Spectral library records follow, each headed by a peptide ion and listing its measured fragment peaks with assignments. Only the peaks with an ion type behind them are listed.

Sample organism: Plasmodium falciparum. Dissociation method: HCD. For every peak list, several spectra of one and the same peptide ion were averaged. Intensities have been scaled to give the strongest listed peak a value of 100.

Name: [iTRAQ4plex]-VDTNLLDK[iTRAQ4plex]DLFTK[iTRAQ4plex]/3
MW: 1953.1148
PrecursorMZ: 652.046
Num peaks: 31
145.109 37 whole tag
216.182 6 a1
244.178 10 b1
291.215 100 y1
359.204 16 b2
392.263 28 y2
442.241 6 b3-H2O
460.253 18 b3
503.258 4 DK[iTRAQ4plex]D internal
520.323 79 y6^2+
539.330 27 y3
556.285 5 b4-H2O
574.296 32 b4
577.837 11 y7^2+
594.346 8 b8^2+
634.381 8 y8^2+
634.880 9 y8^2+ 13C
643.347 5 b9-NH3^2+
646.043 12 prec-H2O^3+
646.374 18 prec-NH3^3+
659.385 4 a5
687.377 17 b5
690.923 6 y9^2+
747.941 4 y10^2+
767.442 12 y5
783.437 9 b6-NH3
798.469 13 y11^2+
800.466 5 b6
855.978 12 y12^2+
856.477 14 y12^2+ 13C
915.491 11 b7
Certainty: 99%